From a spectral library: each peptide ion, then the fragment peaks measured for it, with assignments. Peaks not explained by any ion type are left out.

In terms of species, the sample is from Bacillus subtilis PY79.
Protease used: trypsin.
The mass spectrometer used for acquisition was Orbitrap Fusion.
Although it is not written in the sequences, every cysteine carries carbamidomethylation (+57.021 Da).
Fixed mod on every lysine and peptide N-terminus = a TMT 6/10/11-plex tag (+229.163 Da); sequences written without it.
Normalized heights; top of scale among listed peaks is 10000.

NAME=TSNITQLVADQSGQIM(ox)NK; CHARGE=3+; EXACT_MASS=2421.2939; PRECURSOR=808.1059
101.071/989 Imm-Q
230.171/8930 whole tag
331.219/1366 b1
376.277/5042 y1
418.250/619 b2
490.320/3164 y2
532.294/8022 b3
573.357/4106 y3-CH4SO
617.383/2180 a4
645.379/5905 b4
686.442/2387 y4-CH4SO
728.416/7092 b5-H2O
746.427/9716 b5
750.438/590 y4
846.492/1641 a6
856.476/2738 b6-H2O
874.486/10000 b6
958.558/2903 y7-CH4SO
987.569/5058 b7
1022.551/620 y7
1086.631/2667 b8
1157.672/794 b9
1201.639/1424 y9-CH4SO
1272.678/1595 y10-CH4SO
1272.713/5529 b10
//
Posterior probability: 0.99